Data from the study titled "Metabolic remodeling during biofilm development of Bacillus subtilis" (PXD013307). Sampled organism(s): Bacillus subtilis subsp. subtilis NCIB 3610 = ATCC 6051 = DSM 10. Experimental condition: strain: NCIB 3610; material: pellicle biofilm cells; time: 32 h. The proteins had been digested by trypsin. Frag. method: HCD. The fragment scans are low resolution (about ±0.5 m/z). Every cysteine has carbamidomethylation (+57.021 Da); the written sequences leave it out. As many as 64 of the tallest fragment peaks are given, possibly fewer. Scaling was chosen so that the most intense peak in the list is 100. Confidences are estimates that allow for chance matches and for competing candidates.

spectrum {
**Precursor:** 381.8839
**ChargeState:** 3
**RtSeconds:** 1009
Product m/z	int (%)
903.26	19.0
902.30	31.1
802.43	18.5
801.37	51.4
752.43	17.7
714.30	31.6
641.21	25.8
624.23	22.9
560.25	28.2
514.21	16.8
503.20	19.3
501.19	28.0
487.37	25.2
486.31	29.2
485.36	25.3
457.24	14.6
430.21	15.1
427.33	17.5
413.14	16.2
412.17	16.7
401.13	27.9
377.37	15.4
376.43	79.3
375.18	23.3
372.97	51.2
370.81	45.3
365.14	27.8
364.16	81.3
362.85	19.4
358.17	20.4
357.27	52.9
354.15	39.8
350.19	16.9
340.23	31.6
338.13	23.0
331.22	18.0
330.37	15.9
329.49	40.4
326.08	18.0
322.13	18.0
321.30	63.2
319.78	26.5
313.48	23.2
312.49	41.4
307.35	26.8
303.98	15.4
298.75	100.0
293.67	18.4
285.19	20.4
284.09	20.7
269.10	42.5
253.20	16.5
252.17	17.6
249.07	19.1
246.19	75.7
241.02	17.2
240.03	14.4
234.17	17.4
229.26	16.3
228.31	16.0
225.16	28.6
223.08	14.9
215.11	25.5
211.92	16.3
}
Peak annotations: 246.19 (y2); 375.18 (y3); 503.20 (y4); 560.25 (y5); 714.30 (y7); 801.37 (y8); 401.13 (y8++); 902.30 (y9); 430.21 (b4); 501.19 (b5); 641.21 (b7); 321.30 (b7++); 412.17 (b4-H2O); 802.43 (y8 isotope); 903.26 (y9 isotope)
Rank 1: KITSAT(-h2o)GQEVK
Assignment confidence: 80%
Alternative assignments: KITS(-h2o)ATGQEVK 5%
The peaks do not settle the modification site.
Organism: Bacillus subtilis